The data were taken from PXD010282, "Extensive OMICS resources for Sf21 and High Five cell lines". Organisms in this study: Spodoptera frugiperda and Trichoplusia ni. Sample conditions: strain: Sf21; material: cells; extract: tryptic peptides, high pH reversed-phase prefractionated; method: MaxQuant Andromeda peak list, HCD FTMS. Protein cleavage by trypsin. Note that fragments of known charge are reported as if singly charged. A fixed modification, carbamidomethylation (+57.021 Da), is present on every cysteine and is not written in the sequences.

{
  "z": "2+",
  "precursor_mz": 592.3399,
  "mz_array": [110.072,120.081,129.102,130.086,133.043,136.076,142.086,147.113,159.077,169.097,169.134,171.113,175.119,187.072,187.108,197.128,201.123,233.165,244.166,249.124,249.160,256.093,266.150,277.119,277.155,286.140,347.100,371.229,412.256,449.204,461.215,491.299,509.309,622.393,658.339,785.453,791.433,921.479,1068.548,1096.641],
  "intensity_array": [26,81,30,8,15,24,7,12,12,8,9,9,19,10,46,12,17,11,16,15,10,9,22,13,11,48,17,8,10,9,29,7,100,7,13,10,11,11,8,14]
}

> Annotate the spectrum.
y1-H2O 129.102, y1-NH3 130.086, Imm-Y 136.076, y1 147.113, b2 171.113, y2 244.166, PPA internal 266.150, b3 286.140, y4 412.256, GDIY internal 449.204, y5 509.309, y6 622.393, y7 785.453

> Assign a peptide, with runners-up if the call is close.
IGDIYIPPAPK - confident, 99%

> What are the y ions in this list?
y1, y2, y4, y5, y6 and y7.

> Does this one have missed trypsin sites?
No missed cleavages.

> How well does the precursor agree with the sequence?
Calculated m/z: 592.3397; error: +0.3 ppm.